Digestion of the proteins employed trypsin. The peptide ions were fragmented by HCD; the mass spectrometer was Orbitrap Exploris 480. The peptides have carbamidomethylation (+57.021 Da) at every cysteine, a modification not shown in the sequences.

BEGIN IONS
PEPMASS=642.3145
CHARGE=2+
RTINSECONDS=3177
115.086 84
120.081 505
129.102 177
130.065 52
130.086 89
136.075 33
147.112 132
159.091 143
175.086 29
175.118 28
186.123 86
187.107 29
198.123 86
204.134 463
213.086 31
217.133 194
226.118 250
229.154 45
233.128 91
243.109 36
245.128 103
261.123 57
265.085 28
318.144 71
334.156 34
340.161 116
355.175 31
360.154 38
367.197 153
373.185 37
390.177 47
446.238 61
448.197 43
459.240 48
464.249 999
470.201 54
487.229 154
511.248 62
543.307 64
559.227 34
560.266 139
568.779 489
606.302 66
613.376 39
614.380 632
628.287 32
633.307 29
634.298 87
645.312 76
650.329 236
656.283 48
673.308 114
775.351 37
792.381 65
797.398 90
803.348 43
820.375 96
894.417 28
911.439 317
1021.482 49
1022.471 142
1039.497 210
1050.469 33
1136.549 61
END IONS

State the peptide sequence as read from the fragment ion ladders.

Taking the precursor at m/z 642.3145 with its charge of 2+, we get a neutral mass of 1282.614 Da.

From a start of water plus a proton (19.018), the y ions read from the C-terminal end:
y1 147.112: +128.094 = K
y2 204.134: +57.022 = G
y3 367.197: +163.063 = Y
y4 464.249: +97.052 = P
y5 650.329: +186.080 = W
y6 797.398: +147.069 = F
y7 911.439: +114.041 = N
y8 1039.497: +128.058 = Q
y9 1136.549: +97.052 = P
Gap from the last y ion to MH+: 147.07 = F

For the b series, read from the N-terminus and start from a proton (1.007):
b2 245.128: +244.121 = a gap that fits F + P, or L/I + M (order open)
b3 373.185: +128.057 = Q
b4 487.229: +114.044 = N
b5 634.298: +147.069 = F
b6 820.375: +186.077 = W

The matching peptide is FPQNFWPYGK; 1282.613 Da is its calculated mass.

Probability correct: 0.99
Interpreted peaks:
* 120.08 = imm F
* 129.10 = y1-H2O
* 130.09 = y1-NH3
* 136.08 = imm Y
* 147.11 = y1
* 159.09 = imm W
* 186.12 = y2-H2O
* 187.11 = y2-NH3
* 198.12 = int(PQ-CO)
* 204.13 = y2
* 217.13 = a2
* 226.12 = int(PQ)
* 233.13 = int(PY-CO)
* 243.11 = int(QN)
* 245.13 = b2
* 261.12 = int(PY)
* 318.14 = int(PYG)
* 334.16 = int(FW)
* 340.16 = int(PQN)
* 355.18 = b3-H2O
* 367.20 = y3
* 373.19 = b3
* 390.18 = int(QNF)
* 446.24 = y4-H2O
* 448.20 = int(NFW)
* 464.25 = y4
* 470.20 = b4-NH3
* 487.23 = b4
* 560.27 = y9-NH3²⁺
* 568.78 = y9²⁺
* 606.30 = a5
* 633.31 = prec-H2O²⁺
* 634.30 = b5
* 650.33 = y5
* 673.31 = int(PQNFW)
* 792.38 = a6
* 797.40 = y6
* 803.35 = b6-NH3
* 820.38 = b6
* 894.42 = y7-NH3
* 911.44 = y7
* 1022.47 = y8-NH3
* 1039.50 = y8
* 1136.55 = y9